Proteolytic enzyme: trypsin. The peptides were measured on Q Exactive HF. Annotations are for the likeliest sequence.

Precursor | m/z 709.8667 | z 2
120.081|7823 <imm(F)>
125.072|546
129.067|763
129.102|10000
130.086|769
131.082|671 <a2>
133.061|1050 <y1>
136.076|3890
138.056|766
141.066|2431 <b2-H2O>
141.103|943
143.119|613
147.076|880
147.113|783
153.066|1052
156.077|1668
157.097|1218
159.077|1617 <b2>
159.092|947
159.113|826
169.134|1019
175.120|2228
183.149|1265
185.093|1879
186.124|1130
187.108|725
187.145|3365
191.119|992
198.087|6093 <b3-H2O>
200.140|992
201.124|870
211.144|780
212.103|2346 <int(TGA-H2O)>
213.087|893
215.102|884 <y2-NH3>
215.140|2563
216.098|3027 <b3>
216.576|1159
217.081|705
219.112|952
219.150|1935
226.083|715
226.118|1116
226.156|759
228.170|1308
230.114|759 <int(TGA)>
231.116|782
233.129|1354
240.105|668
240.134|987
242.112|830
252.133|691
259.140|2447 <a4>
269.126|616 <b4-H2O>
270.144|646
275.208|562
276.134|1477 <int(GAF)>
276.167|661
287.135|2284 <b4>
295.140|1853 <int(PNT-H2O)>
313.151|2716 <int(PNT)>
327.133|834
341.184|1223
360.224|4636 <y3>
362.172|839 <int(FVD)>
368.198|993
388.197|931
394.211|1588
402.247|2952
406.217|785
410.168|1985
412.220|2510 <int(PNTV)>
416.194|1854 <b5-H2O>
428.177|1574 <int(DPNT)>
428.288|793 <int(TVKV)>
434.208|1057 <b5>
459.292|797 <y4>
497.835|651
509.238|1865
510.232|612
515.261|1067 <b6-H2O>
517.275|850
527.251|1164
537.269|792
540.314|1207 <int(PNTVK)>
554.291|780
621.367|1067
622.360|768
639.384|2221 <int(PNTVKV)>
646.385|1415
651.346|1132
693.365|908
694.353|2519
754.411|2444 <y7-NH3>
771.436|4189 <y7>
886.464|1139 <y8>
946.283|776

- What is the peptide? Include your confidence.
  GTGAFVDPNTVKVN, 99%

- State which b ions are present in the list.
  b2, b3, b4 and b5.

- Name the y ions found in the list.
  y1, y3, y4, y7 and y8.

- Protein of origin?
  Dihydrolipoyl dehydrogenase (ALT_4640, A0AAN4PIT5, Aspergillus lentulus), residues 158 to 171.